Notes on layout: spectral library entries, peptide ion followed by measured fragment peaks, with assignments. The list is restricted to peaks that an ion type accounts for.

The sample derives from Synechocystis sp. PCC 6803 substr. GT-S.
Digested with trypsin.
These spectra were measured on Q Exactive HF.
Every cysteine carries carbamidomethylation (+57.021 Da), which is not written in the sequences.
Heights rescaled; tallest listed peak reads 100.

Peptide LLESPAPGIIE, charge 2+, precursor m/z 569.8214
84.045 4 = Imm-E-18
86.097 100 = Imm-L/I
102.055 4 = Imm-E
130.050 7 = y1-18
148.060 39 = y1
155.081 4 = internal PG
169.097 1 = internal PA
199.180 14 = a2
217.082 2 = internal ES
227.175 12 = b2
243.135 2 = y2-18
256.128 3 = internal SPA
261.144 39 = y2
268.165 11 = internal PGI
323.171 3 = internal PAPG
330.167 2 = internal LES
356.217 3 = b3
381.249 10 = internal PGII
385.170 2 = internal ESPA
436.256 5 = internal PAPGI
443.251 6 = b4
510.293 2 = y5-18
528.302 19 = y5
540.302 2 = b5
549.340 5 = internal PAPGII
583.346 1 = a6
593.329 2 = b6-18
611.341 9 = b6
696.396 3 = y7
747.404 2 = b8-18
765.414 16 = b8
860.487 4 = b9-18
878.497 21 = b9
991.579 2 = b10
Estimated probability: 99%

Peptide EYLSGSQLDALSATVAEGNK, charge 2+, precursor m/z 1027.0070
147.112 9 = y1
318.176 31 = y3
388.184 29 = b3-18
447.220 20 = y4
475.212 7 = b4-18
518.256 64 = y5
617.324 21 = y6
619.268 11 = b6-18
718.371 37 = y7
747.329 9 = b7-18
772.387 16 = y8-17
789.402 36 = y8
860.414 32 = b8-18
876.443 100 = y9
972.508 28 = y10-17
975.445 16 = b9-18
989.519 39 = y10
1018.007 8 = precursor-18^2
1046.475 24 = b10-18
1060.558 30 = y11
1064.481 43 = b10
1159.565 7 = b11-18
1175.587 75 = y12
1288.669 45 = y13
Estimated probability: 99%

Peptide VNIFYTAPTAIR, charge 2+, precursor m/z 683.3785
120.081 7 = Imm-F
136.076 6 = Imm-Y
169.097 3 = internal AP
175.119 10 = y1
186.123 4 = a2
197.092 10 = b2-17
200.139 6 = internal NI-28
214.118 100 = b2
228.134 5 = internal NI
233.165 5 = internal IF-28
261.159 5 = internal IF
283.144 3 = internal FY-28
288.202 2 = y2
299.208 4 = a3
310.177 2 = b3-17
311.139 3 = internal FY
327.202 35 = b3
342.213 4 = y3-17
359.240 2 = y3
375.203 7 = internal NIF
446.278 3 = a4
474.272 4 = b4
538.268 2 = internal NIFY
540.315 2 = y5-17
557.340 28 = y5
628.377 21 = y6
637.336 2 = b5
729.424 48 = y7
874.484 3 = y8-18
892.487 58 = y8
1021.542 2 = y9-18
1022.542 2 = y9-18 isotope
1039.557 52 = y9
1152.642 11 = y10
Estimated probability: 99%